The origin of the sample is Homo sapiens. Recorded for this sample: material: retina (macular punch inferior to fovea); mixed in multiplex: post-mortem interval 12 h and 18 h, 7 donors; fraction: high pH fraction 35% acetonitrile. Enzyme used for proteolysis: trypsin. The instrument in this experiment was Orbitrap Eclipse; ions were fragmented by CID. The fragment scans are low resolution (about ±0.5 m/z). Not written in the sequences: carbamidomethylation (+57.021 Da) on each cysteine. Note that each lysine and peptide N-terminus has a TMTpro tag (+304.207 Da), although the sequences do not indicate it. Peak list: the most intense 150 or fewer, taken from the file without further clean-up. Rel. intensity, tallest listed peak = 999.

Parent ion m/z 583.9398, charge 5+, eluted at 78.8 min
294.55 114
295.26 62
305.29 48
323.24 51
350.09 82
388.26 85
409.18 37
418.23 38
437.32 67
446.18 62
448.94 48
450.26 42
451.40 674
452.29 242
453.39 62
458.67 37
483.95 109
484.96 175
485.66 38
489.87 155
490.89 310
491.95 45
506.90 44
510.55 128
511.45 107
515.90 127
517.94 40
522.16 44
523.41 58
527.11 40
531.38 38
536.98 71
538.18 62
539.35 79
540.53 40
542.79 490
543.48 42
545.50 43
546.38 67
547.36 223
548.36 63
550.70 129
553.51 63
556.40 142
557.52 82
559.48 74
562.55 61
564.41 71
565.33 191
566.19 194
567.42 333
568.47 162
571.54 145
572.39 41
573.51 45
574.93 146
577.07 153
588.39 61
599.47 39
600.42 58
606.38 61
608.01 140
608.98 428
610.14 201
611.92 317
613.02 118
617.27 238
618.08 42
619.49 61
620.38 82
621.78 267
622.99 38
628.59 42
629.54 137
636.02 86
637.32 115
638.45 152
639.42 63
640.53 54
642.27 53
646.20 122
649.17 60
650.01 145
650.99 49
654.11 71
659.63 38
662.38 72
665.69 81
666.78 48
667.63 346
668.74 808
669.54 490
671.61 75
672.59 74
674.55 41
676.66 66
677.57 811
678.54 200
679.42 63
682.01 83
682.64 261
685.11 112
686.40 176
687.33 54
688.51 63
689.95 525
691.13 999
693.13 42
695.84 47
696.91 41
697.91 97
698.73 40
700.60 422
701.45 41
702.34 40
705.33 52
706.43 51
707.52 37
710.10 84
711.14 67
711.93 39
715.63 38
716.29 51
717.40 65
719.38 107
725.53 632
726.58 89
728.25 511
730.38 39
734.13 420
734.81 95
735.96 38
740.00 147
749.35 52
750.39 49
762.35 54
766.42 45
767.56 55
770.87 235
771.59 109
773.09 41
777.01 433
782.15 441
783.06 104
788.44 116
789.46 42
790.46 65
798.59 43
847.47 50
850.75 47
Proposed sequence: KQDIENILHWNVTQHK, probability 0.98
Modified residues: only the fixed ones; Calculated mass: 2914.6599 Da; Explained intensity: 28%; Source protein: Cytoplasmic aconitate hydratase (ACO1, P21399); Protein positions: 57-72; Protein's organism: Homo sapiens; Order not fixed by the main ion series: K1-D3, N6-I7, W10-N11, T13-Q14
Peak identities: 451.40 y1, 452.29 y1 isotope, 490.89 b3++, 547.36 b4++, 567.42 b9+++, 588.39 y2, 611.92 b5++, 667.63 b11+++, 677.57 y8++, 700.60 b12+++, 725.53 b7++, 734.13 y9++, 777.01 b14+++, 782.15 b8++